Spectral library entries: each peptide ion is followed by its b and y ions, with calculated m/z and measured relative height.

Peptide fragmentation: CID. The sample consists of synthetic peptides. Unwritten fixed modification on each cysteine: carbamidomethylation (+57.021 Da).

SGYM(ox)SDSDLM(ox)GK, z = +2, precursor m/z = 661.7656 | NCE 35
204.134 68 y2
308.124 199 b3
351.170 146 y3
391.173 35 y7^2
455.159 347 b4
464.254 165 y4
508.207 179 y9^2
542.192 64 b5
579.281 115 y5
589.739 586 y10^2
618.250 68 y11^2
657.218 1 b6
666.313 50 y6
744.250 31 b7
781.340 331 y7
859.277 90 b8
868.372 999 y8
972.362 76 b9
1015.407 355 y9
1119.397 168 b10
1176.418 22 b11
1178.470 9 y10
1235.492 1 y11

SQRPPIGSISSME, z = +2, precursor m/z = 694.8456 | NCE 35
216.098 26 b2
279.101 160 y2
340.198 9 b6^2
366.133 77 y3
372.199 349 b3
412.225 9 b8^2
453.165 153 y4
468.767 37 b9^2
469.252 34 b4
512.283 72 b10^2
555.799 169 b11^2
566.249 132 y5
566.305 132 b5
587.300 107 y11^2
621.319 999 b12^2
651.330 68 y12^2
653.281 57 y6
679.389 375 b6
710.303 90 y7
736.410 76 b7
823.387 102 y8
823.442 102 b8
920.439 36 y9
936.526 425 b9
1017.492 501 y10
1023.558 216 b10
1110.590 189 b11
1173.593 187 y11
1241.631 43 b12
1301.652 1 y12

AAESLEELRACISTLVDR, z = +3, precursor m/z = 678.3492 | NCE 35
195.111 1 y3^2
272.124 41 b3
290.146 39 y2
302.177 10 y5^2
359.156 46 b4
389.214 194 y3
402.235 29 y7^2
472.240 130 b5
482.250 44 y8^2
500.259 120 b9^2
502.298 136 y4
535.777 95 b10^2
595.819 173 y10^2
601.283 117 b6
603.346 160 y5
615.793 129 b11^2
652.361 243 y11^2
672.335 25 b12^2
690.378 404 y6
715.851 106 b13^2
716.882 382 y12^2
730.325 74 b7
766.375 47 b14^2
781.404 999 y13^2
803.462 175 y7
837.946 98 y14^2
843.409 105 b8
872.451 163 b16^2
881.462 561 y15^2
929.964 28 b17^2
963.493 41 y8
981.502 27 y17^2
999.511 53 b9
1034.530 101 y9
1070.548 48 b10
1190.631 1 y10
1230.578 27 b11
1303.715 3 y11
1343.662 4 b12
1430.694 1 b13
1432.758 2 y12
1561.800 1 y13
1674.884 1 y14